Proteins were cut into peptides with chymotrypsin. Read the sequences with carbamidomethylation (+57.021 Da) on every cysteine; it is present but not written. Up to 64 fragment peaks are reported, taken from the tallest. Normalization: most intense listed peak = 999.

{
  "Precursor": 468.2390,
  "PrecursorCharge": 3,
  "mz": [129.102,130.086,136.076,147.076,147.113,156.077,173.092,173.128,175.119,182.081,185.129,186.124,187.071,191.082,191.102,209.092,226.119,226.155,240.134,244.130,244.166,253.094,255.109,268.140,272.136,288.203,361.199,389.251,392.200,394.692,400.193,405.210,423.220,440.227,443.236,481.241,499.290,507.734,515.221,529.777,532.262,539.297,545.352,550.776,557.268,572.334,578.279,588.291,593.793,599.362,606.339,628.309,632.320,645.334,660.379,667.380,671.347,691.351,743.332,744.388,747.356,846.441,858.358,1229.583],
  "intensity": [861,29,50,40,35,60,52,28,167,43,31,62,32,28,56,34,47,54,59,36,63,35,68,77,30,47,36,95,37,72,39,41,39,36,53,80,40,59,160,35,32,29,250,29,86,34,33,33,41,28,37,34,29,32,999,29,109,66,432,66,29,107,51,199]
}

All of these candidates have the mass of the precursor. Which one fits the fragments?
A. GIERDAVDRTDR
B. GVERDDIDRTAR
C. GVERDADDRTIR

C; GVERDADDRTIR. Totals of matched b and y ions: 1 for A, 4 for B and 12 for C.

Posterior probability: 99%
Ion assignments:
- y1, 175.119
- y2, 288.203
- y3, 389.251
- y4, 545.352
- y5, 660.379
- y7, 846.441
- y8++, 481.241
- b5, 557.268
- b6, 628.309
- b7, 743.332
- b8, 858.358
- b9++, 507.734
- y3-H2O++, 186.124
- y9-NH3++, 550.776
- y10-NH3, 1229.583
- a2, 129.102
- int. DA, 187.071
- int. RD, 272.136